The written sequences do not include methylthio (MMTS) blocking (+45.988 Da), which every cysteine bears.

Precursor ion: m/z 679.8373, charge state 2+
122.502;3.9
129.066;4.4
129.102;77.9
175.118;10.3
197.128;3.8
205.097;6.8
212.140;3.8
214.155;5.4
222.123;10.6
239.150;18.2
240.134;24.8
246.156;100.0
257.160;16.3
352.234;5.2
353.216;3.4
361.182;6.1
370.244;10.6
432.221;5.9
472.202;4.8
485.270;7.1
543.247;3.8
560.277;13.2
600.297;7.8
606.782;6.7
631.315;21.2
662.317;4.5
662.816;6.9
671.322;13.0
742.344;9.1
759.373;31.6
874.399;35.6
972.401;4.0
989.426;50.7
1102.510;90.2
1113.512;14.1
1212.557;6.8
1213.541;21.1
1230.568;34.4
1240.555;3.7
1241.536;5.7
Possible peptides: {"KQLDDQAQADAR": "99%"}
Modified residues: none | Formula: C54H91N19O22 | Calculated mass: 1357.6586 Da | Precursor error: +1.1 ppm | Explained intensity: 81% | Cleavages seen: 11 of 11 | Protein match: SART-1 family protein DOT2 (AXG93_4776s1070, A0A176VUA6) | Location: 566-577 | Taxon: Marchantia polymorpha | Neutral mass: 1357.660 Da | Stretches of unproven order: none
Fragment ions:
246.156 y2
1102.510 y10
989.426 y9
874.399 y8
1230.568 y11
759.373 y7
240.134 b2-17
631.315 y6
1213.541 y11-17
239.150 b2-18
257.160 b2
1113.512 b10
560.277 y5
671.322 precursor-17^2
370.244 b3
175.118 y1
742.344 y7-17
600.297 b5
485.270 b4
1212.557 y11-18
606.782 y11-18^2
361.182 y3
432.221 y4
352.234 b3-18
472.202 QLDD internal
972.401 y9-17
543.247 y5-17
353.216 b3-17

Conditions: Species sampled: Marchantia polymorpha. The peptides come from proteins digested with trypsin. The peptide ions were fragmented by HCD; the mass spectrometer was Orbitrap Exploris 480.